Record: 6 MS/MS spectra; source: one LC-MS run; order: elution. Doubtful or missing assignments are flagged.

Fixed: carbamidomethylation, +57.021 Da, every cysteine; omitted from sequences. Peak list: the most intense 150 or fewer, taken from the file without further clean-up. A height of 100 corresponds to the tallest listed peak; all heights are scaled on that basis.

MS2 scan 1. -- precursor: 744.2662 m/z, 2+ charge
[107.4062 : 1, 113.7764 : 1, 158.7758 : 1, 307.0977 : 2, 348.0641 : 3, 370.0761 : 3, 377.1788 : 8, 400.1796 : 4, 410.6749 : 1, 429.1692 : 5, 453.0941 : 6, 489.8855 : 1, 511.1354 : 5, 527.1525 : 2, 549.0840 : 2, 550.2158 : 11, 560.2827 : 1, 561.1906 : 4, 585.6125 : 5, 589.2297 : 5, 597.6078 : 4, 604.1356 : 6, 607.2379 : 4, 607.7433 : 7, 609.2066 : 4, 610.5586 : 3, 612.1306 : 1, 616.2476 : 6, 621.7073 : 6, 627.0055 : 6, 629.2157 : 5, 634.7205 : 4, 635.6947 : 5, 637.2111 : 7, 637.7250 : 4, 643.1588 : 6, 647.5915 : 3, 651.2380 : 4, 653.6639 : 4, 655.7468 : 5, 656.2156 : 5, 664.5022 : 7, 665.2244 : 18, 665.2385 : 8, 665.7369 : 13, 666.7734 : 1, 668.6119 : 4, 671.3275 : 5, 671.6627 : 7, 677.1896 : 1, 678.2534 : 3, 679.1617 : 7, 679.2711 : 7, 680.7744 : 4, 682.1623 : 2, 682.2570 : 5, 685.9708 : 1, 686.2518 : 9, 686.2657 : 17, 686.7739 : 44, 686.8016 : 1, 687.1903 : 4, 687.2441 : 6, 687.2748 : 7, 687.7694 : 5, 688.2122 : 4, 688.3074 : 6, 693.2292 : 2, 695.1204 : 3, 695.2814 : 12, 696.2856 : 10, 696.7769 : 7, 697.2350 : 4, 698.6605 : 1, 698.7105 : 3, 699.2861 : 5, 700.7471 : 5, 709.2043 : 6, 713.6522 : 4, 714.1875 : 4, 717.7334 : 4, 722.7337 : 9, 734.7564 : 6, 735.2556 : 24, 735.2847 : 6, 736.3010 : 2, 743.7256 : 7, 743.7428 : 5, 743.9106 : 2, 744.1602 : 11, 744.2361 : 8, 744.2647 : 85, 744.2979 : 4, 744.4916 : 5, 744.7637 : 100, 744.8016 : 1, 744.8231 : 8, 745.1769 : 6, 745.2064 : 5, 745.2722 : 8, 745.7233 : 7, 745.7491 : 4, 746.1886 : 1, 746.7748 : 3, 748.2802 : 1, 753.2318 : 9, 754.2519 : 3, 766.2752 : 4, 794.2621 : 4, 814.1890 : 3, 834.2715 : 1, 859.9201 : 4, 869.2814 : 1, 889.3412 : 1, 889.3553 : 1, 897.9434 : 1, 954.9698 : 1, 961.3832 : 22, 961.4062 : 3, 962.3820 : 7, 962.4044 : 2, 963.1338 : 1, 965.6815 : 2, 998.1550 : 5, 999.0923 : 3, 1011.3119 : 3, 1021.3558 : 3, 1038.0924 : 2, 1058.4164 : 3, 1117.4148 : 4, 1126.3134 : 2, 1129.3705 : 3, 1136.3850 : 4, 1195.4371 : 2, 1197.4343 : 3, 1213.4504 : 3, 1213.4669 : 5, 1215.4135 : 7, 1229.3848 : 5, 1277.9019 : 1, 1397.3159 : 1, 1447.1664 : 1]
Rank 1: SAGGSS(ph)PEGGEDSDR
Certainty: leaning
Not ruled out: SAGGS(ph)SPEGGEDSDR, doubtful
Positional isomers that this scan does not fully resolve.
Protein match: Ran-binding protein 3 (RANBP3, Q9H6Z4)
Fragment annotation (top candidate):
ion	m/z
y3	377.1788
y7	735.2847
y9	961.3832
y11	1215.4135
y13++	665.2385
y14++	700.7471
b6	527.1525
b8	753.2318
y11-H3PO4	1117.4148
y13-H3PO4++	616.2476
y13-H2O++	656.2156
b6-H3PO4	429.1692
prec-H3PO4++	695.2814
prec-H2O++	735.2556
prec++	744.2647
y13++ 13C	665.7369
prec++ 13C	744.7637
y9 13C	962.3820

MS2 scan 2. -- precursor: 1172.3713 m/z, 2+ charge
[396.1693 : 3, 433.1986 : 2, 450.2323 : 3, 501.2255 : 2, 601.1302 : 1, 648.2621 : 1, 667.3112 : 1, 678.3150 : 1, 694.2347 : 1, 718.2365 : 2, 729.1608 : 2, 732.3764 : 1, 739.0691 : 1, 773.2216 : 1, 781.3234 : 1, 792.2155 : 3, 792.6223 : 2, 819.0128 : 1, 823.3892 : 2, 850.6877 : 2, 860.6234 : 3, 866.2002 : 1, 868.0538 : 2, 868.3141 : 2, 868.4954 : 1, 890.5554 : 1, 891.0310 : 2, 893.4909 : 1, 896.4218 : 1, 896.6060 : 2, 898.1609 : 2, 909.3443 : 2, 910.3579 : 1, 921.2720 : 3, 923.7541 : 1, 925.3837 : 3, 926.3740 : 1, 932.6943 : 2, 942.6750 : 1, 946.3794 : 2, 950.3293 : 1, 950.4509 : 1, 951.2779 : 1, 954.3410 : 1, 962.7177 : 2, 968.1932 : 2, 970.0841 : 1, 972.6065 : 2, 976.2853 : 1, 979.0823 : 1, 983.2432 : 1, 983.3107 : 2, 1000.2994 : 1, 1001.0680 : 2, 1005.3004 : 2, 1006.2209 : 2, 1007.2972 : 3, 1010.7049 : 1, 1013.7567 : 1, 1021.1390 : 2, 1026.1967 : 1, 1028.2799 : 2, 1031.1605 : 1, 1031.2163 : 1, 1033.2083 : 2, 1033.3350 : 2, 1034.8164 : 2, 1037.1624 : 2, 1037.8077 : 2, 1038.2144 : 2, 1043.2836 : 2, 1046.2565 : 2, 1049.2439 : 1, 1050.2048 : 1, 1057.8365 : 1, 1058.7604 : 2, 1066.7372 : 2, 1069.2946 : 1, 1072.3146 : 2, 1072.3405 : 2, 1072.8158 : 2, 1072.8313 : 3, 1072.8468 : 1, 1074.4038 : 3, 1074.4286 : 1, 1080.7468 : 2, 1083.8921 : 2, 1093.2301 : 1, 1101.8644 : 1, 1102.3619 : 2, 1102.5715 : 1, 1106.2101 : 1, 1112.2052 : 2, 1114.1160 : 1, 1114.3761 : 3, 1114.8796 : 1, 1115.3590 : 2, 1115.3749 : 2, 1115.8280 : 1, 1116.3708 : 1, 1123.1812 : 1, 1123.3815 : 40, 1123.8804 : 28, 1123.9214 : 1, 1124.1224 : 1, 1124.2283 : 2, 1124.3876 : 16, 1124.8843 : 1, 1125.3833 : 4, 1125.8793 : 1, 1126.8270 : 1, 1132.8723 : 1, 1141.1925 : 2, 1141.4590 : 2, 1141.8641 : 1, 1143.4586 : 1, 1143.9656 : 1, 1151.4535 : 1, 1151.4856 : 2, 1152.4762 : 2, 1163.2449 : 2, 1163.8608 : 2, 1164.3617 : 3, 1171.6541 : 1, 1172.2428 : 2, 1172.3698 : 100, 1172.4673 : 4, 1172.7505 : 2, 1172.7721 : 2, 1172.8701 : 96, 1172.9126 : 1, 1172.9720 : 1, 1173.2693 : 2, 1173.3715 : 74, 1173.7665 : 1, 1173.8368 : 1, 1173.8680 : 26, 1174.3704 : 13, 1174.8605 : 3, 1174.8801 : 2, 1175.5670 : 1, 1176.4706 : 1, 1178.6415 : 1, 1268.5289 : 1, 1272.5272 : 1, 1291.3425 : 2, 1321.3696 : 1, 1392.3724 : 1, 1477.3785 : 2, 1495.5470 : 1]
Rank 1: AEGHS(ph)DDES(ph)DSEGSDSESTSR
Certainty: fairly confident
Not ruled out: AEGHS(ph)DDESDS(ph)EGSDSESTSR, doubtful
Positional isomers that this scan does not fully resolve.
Protein match: Serine/threonine-protein kinase 26 (STK26, Q9P289)
Fragment annotation (top candidate):
ion	m/z
y4	450.2323
y7	781.3234
y9	925.3837
y11	1141.4590
y19++	1072.3405
b7	792.2155
b8	921.2720
y4-NH3	433.1986
y18-H2O++	1034.8164
b7-H3PO4	694.2347
b12-H3PO4	1321.3696
b14-H2O++	773.2216
prec-H3PO4++	1123.3815
prec-NH3++	1163.8608
prec++	1172.3698
y19++ 13C	1072.8468
prec-H3PO4++ 13C	1123.8804
prec-NH3++ 13C	1164.3617

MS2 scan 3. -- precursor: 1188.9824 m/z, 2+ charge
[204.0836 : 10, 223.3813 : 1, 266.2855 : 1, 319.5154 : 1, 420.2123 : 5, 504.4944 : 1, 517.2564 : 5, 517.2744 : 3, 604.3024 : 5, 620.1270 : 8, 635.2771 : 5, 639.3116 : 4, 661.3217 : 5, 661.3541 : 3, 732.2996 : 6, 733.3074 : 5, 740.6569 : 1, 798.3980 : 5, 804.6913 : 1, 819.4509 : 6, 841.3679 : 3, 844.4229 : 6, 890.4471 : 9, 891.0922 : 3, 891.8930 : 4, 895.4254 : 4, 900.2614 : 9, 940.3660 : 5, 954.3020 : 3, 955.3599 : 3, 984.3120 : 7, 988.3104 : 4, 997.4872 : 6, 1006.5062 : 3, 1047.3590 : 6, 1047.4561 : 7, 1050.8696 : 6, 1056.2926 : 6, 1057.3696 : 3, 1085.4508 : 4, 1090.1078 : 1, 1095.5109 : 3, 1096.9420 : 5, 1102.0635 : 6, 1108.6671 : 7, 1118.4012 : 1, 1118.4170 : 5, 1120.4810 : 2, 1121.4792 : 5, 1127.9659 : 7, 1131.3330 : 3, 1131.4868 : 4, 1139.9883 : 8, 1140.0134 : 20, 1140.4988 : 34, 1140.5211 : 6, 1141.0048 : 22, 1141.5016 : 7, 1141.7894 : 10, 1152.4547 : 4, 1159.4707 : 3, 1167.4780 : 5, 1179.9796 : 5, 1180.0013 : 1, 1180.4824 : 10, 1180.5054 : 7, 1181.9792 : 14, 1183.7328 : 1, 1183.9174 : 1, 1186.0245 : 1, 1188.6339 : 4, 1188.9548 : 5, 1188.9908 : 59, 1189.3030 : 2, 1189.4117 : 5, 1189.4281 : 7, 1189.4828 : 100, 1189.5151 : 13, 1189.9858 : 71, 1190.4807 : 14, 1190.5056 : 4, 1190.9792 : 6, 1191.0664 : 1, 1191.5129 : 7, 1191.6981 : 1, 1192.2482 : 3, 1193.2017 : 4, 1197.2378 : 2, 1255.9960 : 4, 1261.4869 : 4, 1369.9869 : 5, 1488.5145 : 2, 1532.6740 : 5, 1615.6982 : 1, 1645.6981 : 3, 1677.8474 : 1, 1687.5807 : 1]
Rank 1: GQTPNHNQQDGDS(ph)GSLGSPSASR
Certainty: tentative
Not ruled out: GQTPNHNQQDGDSGS(ph)LGSPSASR, tentative
Positional isomers that this scan does not fully resolve.
Protein match: Sphingomyelin phosphodiesterase 3 (SMPD3, Q9NY59)
Fragment annotation (top candidate):
ion	m/z
y4	420.2123
y5	517.2744
y6	604.3024
y7	661.3217
y11	1085.4508
y18++	940.3660
b6	635.2771
b10	1120.4810
y9-NH3	844.4229
y21-H3PO4++	1047.4561
b7-NH3	732.2996
b11-H2O	1159.4707
prec-H3PO4++	1140.0134
prec-H2O++	1179.9796
prec-NH3++	1180.4824
prec++	1188.9908
b7-NH3 13C	733.3074
prec-H3PO4++ 13C	1140.5211

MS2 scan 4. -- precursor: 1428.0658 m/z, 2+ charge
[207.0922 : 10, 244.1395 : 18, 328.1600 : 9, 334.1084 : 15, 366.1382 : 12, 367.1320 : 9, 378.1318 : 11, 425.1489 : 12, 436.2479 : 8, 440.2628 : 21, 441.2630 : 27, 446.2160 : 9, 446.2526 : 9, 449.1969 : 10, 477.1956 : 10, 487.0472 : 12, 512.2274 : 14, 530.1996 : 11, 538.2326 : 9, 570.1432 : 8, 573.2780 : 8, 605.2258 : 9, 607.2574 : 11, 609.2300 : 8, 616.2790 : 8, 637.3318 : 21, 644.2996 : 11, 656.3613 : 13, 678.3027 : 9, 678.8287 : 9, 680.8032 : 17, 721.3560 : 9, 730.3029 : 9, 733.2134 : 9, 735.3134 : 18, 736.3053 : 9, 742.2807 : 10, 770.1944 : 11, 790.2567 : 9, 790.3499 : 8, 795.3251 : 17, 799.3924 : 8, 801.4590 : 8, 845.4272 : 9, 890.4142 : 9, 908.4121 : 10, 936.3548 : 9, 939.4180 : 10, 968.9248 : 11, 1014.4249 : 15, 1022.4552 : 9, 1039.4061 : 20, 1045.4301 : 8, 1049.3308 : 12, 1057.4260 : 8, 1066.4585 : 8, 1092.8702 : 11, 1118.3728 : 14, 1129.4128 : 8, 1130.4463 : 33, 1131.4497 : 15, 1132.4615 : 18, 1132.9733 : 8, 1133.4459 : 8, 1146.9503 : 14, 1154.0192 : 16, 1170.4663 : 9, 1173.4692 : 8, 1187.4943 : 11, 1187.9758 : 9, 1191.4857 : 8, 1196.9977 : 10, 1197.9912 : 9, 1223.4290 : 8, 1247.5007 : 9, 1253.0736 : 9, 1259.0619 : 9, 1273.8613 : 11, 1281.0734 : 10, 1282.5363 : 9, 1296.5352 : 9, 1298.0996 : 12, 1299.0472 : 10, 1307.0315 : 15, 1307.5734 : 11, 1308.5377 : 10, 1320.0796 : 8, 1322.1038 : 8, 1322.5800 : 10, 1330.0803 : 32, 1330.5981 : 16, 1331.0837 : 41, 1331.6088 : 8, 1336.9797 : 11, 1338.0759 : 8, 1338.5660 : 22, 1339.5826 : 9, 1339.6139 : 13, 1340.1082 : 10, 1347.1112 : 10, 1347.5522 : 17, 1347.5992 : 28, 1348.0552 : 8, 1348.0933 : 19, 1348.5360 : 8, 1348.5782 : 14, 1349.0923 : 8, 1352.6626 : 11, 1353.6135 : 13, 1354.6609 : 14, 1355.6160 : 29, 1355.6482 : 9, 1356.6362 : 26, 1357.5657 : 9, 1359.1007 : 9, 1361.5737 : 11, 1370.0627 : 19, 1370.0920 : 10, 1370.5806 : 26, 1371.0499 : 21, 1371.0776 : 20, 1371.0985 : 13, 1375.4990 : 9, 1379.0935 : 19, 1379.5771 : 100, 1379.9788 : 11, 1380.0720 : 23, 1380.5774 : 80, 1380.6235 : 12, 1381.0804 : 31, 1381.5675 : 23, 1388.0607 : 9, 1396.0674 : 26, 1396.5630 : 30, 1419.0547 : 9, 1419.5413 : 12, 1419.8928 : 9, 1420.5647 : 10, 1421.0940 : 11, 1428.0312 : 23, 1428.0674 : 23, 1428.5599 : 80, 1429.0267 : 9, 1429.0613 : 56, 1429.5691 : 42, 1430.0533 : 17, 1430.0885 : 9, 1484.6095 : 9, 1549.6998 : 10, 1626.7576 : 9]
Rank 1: S(ph)RTLS(ph)QSSESGTLSSGPPGHTM(ox)EVSC
Certainty: tentative
Not ruled out: S(ph)RTLSQSSESGTLSS(ph)GPPGHTM(ox)EVSC, doubtful; S(ph)RTLSQSSESGTLS(ph)SGPPGHTM(ox)EVSC, doubtful
Positional isomers that this scan does not fully resolve.
Fragment annotation (top candidate):
ion	m/z
y6	742.2807
y8	936.3548
y10	1130.4463
y11	1187.4943
b3	425.1489
b4	538.2326
b10	1223.4290
b20++	1057.4260
y10-CH4SO	1066.4585
b4-H3PO4	440.2628
b5-H3PO4	607.2574
b6-H3PO4	735.3134
b9-H2O	1118.3728
b22-H3PO4++	1132.4615
b23-H3PO4++	1196.9977
prec-H3PO4++	1379.0935
prec-CH4SO++	1396.0674
prec-H2O++	1419.0547
prec++	1428.0674
y10 13C	1131.4497
b22-H3PO4++ 13C	1132.9733
prec-CH4SO++ 13C	1396.5630

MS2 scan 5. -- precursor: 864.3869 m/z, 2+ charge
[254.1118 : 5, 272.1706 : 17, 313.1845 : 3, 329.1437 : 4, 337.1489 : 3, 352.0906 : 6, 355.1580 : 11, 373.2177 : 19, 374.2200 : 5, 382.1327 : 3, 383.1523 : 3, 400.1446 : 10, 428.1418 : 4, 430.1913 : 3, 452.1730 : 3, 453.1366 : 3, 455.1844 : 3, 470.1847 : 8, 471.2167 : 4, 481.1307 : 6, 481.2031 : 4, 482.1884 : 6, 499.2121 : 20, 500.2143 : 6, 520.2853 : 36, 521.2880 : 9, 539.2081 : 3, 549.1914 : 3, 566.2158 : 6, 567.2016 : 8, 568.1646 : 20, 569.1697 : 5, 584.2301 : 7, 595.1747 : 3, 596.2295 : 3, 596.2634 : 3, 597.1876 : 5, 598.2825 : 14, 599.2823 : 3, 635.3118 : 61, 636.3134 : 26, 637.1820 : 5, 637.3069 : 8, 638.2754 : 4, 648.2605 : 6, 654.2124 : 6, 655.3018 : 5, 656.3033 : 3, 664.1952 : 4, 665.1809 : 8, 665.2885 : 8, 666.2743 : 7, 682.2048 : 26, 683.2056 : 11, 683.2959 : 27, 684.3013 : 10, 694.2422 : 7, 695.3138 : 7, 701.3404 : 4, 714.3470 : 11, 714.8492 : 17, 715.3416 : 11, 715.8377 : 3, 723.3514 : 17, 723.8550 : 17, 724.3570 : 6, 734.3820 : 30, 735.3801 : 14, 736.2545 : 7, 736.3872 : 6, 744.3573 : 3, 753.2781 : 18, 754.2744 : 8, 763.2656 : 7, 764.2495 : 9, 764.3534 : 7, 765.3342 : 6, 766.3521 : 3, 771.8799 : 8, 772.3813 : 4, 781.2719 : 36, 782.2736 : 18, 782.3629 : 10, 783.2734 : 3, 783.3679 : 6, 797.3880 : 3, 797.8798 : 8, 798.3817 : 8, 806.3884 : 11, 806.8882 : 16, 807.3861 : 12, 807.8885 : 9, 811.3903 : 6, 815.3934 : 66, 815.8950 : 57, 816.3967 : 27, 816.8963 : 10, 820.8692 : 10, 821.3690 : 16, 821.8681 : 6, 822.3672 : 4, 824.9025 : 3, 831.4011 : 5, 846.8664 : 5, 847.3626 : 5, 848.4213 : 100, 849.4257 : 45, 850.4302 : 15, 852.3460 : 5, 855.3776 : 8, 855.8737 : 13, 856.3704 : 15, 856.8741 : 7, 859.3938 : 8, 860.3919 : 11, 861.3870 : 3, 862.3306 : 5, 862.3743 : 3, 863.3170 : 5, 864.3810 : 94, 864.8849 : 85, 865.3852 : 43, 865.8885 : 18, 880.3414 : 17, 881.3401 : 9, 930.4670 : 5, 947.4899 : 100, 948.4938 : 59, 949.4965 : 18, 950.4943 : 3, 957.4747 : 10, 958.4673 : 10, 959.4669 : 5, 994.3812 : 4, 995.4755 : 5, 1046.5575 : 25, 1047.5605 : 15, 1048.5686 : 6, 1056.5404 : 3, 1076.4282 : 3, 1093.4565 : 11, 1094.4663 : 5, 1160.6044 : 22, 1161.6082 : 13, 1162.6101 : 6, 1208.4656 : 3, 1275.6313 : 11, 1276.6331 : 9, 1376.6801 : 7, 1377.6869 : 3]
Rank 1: SPS(ph)TDNVVNVDFTPR
Certainty: fairly confident
Protein match: Sodium/hydrogen exchanger 3 (SLC9A3, P48764)
Fragment annotation:
ion	m/z
y2	272.1706
y3	373.2177
y4	520.2853
y5	635.3118
y6	734.3820
y7	848.4213
y8	947.4899
y9	1046.5575
y10	1160.6044
y11	1275.6313
y12	1376.6801
y14++	820.8692
b3	352.0906
b4	453.1366
b5	568.1646
b6	682.2048
b7	781.2719
b8	880.3414
b9	994.3812
b10	1093.4565
b11	1208.4656
y7-NH3	831.4011
y8-NH3	930.4670
y13-H3PO4++	723.3514
y14-H3PO4++	771.8799
b3-H3PO4	254.1118
b4-H3PO4	355.1580
b5-H3PO4	470.1847
b6-H3PO4	584.2301
b6-H2O	664.1952
b6-NH3	665.1809
b7-H3PO4	683.2959
b7-H2O	763.2656
b7-NH3	764.2495
b8-H3PO4	782.3629
b8-H2O	862.3306
b10-H3PO4	995.4755
b10-NH3	1076.4282
a6	654.2124
a7	753.2781
a8	852.3460
prec-H3PO4++	815.3934
prec-H2O++	855.3776
prec-NH3++	855.8737
prec++	864.3810
int NVV	313.1845
int DNV	329.1437
int TDNV	430.1913
int PS(ph)TD	481.1307
int PS(ph)TDN	595.1747
int PS(ph)TDNV	694.2422
y3 13C	374.2200
y4 13C	521.2880
b5 13C	569.1697
y5 13C	636.3134
b6 13C	683.2056
b7-H3PO4 13C	684.3013
y13-H3PO4++ 13C	723.8550
y13-H3PO4++ 13C2	724.3570
y6 13C	735.3801
y6 13C2	736.3872
y14-H3PO4++ 13C	772.3813
b7 13C	782.2736
b7 13C2	783.2734
b8-H3PO4 13C	783.3679
prec-H3PO4++ 13C	815.8950
prec-H3PO4++ 13C2	816.3967
prec-H3PO4++ 13C3	816.8963
y14++ 13C	821.3690
y14++ 13C2	821.8681
y14++ 13C3	822.3672
y7 13C	849.4257
y7 13C2	850.4302
prec-NH3++ 13C	856.3704
prec-NH3++ 13C2	856.8741
prec++ 13C	864.8849
prec++ 13C2	865.3852
prec++ 13C3	865.8885
b8 13C	881.3401
y8 13C	948.4938
y8 13C2	949.4965
y8 13C3	950.4943
y9 13C	1047.5605
y9 13C2	1048.5686
b10 13C	1094.4663
y10 13C	1161.6082
y10 13C2	1162.6101
y11 13C	1276.6331
y12 13C	1377.6869

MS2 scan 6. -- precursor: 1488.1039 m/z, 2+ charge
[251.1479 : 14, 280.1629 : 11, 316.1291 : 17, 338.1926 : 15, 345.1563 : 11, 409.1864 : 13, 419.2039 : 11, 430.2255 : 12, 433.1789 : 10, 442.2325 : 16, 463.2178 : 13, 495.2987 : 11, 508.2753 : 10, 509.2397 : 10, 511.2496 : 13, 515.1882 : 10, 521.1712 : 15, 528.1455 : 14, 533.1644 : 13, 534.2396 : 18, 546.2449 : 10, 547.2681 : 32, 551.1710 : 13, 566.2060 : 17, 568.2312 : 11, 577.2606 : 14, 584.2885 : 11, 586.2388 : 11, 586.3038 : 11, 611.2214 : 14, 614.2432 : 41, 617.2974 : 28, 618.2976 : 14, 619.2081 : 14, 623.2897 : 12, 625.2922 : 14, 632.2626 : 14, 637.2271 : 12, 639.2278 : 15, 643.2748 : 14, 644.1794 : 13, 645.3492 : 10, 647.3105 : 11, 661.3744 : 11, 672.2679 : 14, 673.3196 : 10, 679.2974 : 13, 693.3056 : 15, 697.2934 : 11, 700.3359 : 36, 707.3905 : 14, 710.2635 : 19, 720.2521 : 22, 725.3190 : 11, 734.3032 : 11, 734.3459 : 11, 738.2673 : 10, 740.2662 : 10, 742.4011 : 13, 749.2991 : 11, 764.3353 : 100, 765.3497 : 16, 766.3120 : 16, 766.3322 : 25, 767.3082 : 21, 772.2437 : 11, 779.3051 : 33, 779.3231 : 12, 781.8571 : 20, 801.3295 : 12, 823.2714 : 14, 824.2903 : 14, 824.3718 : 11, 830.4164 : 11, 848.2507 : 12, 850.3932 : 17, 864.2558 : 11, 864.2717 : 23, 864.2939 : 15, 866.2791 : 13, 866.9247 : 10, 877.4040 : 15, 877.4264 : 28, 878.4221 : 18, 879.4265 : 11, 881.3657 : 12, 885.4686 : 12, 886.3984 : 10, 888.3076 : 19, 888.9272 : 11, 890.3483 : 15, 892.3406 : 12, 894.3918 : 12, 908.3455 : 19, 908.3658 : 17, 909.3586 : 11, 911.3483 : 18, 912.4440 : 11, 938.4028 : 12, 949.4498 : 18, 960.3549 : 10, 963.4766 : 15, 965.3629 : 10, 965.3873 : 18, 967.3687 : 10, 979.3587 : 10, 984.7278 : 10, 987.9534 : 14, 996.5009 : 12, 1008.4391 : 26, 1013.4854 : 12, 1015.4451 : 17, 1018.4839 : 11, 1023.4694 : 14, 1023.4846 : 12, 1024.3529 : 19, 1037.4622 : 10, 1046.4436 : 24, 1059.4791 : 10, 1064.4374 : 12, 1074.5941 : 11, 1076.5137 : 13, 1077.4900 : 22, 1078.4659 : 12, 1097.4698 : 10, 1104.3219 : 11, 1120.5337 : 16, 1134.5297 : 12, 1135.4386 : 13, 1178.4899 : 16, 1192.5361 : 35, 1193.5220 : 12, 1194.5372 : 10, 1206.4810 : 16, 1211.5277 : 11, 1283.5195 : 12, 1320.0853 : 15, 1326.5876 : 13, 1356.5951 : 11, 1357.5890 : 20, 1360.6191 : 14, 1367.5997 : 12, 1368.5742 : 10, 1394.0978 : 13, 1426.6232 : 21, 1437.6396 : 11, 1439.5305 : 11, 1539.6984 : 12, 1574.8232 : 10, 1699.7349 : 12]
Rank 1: (pyro)-QEPLGS(ph)DSEGVNCLAYDEAIM(ox)AQQDR
Certainty: leaning
Not ruled out: (pyro)-QEPLGSDS(ph)EGVNCLAYDEAIM(ox)AQQDR, doubtful
Positional isomers that this scan does not fully resolve.
Protein match: Ubiquitin thioesterase OTUB1 (OTUB1, Q96FW1)
Fragment annotation (top candidate):
ion	m/z
y5	617.2974
y6	764.3353
y7	877.4264
y9	1077.4900
y10	1192.5361
y12	1426.6232
y13	1539.6984
y14	1699.7349
y6-CH4SO	700.3359
y9-H2O	1059.4791
b6-H3PO4	577.2606
b7-H2O	772.2437
b8-H3PO4	779.3231
b9-H3PO4	908.3658
b10-H3PO4	965.3873
b11-H3PO4	1064.4374
b12-H3PO4	1178.4899
int CLA	345.1563
int LAYD	463.2178
y5 13C	618.2976
y7 13C	878.4221
y7 13C2	879.4265

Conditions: Sample organism: Homo sapiens. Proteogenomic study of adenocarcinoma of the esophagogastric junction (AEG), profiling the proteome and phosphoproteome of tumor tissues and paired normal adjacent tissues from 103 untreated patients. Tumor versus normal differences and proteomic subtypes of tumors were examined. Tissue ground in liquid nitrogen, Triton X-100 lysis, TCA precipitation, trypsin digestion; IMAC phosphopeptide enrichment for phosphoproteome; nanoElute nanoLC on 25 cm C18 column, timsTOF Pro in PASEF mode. Proteolytic enzyme: trypsin.